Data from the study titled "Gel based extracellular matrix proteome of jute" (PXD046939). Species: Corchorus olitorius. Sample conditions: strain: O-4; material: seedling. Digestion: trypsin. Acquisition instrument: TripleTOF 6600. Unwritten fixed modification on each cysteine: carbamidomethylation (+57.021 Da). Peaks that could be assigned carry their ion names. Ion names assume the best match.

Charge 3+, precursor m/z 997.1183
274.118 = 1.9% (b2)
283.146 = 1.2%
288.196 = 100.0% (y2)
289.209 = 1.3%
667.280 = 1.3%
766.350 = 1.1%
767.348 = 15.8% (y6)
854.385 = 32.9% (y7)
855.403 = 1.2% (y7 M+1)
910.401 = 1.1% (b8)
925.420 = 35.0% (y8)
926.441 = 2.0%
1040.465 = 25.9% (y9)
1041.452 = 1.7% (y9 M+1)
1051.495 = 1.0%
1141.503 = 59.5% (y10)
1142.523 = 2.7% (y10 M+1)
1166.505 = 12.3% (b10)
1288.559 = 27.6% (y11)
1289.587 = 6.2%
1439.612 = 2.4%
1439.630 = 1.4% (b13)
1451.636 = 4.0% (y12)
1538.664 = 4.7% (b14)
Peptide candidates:
#1 LCDGLDVHQQTGDVYFTDASSNYDIR: highly likely, 90%
Mods: only the fixed ones; Elemental formula: C127H189N35O47S; Calculated monoisotopic mass: 2988.3196 Da; Share of listed intensity explained: 95%; Bond coverage: 12 of 25; Protein match: Six-bladed beta-propeller, TolB-like protein (COLO4_07340, A0A1R3KK05); Residues: 143-168; Precursor neutral mass: 2988.333 Da; Residues the ladder does not order: L1-C2, D3-H8, T11-D13, S21-D24, I25-R26